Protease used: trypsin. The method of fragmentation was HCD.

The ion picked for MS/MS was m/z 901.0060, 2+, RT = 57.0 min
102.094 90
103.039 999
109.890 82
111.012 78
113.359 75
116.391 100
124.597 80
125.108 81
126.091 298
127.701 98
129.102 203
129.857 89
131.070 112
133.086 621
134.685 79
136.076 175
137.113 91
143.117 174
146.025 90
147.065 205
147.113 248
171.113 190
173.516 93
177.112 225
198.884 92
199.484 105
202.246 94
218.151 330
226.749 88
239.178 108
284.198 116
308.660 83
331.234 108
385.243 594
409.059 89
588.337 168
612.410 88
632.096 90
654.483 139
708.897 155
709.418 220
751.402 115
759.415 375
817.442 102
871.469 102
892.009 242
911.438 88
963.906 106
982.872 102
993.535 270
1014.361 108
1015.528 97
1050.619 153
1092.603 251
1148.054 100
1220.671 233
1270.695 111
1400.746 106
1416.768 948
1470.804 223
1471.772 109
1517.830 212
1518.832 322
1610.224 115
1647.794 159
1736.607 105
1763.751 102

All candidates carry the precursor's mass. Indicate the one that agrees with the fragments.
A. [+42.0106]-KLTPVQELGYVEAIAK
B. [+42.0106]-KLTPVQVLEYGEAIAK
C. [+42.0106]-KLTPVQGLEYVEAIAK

It is B, [+42.0106]-KLTPVQVLEYGEAIAK.

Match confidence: secure
Identified fragments: y1-H2O at 129.102 | immonium Y at 136.076 | a1 at 143.117 | y1 at 147.113 | b1 at 171.113 | y2 at 218.151 | b2 at 284.198 | y3 at 331.234 | b3 at 385.243 | y6 at 588.337 | y13++ at 708.897 | b6 at 709.418 | y7 at 751.402 | y14++ at 759.415 | prec-H2O++ at 892.009 | y9 at 993.535 | b9 at 1050.619 | y10 at 1092.603 | y11 at 1220.671 | b11 at 1270.695 | y13 at 1416.768 | b13 at 1470.804 | y14 at 1517.830 | y14 isotope at 1518.832